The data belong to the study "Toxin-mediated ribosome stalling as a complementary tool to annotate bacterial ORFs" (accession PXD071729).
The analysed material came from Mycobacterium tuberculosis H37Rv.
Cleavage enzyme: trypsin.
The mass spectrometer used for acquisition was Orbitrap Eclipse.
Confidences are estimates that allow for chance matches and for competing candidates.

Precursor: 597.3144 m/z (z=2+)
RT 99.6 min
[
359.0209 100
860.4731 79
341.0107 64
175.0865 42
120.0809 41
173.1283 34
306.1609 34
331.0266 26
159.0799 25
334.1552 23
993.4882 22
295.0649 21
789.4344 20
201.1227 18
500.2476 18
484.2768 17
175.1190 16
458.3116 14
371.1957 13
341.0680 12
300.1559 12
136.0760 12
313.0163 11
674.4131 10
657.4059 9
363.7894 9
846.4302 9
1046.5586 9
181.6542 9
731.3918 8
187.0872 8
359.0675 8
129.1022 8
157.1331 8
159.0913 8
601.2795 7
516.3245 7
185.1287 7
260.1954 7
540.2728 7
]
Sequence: FWADLTEALK
Estimated probability: 99%
Not ruled out: none in contention
PTMs: none | Backbone bonds with an ion: 5 of 9 | Protein match: Probable methyltransferase/methylase (Rv0567, O53764) | Residues: 110-119 | Organism: Mycobacterium tuberculosis | Observed mass: 1192.614 Da | Residues the ladder does not order: L5-A8, L9-K10
Peaks accounted for:
[
359.0209 100 (unknown)
860.4731 79 (y8)
341.0107 64 (unknown)
175.0865 42 (unknown)
120.0809 41 (immonium F)
173.1283 34 (unknown)
306.1609 34 (a2)
331.0266 26 (unknown)
159.0799 25 (unknown)
334.1552 23 (b2)
993.4882 22 (unknown)
295.0649 21 (unknown)
789.4344 20 (y7)
201.1227 18 (unknown)
500.2476 18 (unknown)
484.2768 17 (unknown)
175.1190 16 (unknown)
458.3116 14 (unknown)
371.1957 13 (unknown)
341.0680 12 (unknown)
300.1559 12 (int(ADL))
136.0760 12 (unknown)
313.0163 11 (unknown)
674.4131 10 (y6)
657.4059 9 (unknown)
363.7894 9 (unknown)
846.4302 9 (unknown)
1046.5586 9 (y9)
181.6542 9 (unknown)
731.3918 8 (unknown)
187.0872 8 (unknown)
359.0675 8 (unknown)
129.1022 8 (y1-H2O)
157.1331 8 (unknown)
159.0913 8 (immonium W)
601.2795 7 (unknown)
516.3245 7 (unknown)
185.1287 7 (unknown)
260.1954 7 (y2)
540.2728 7 (unknown)
]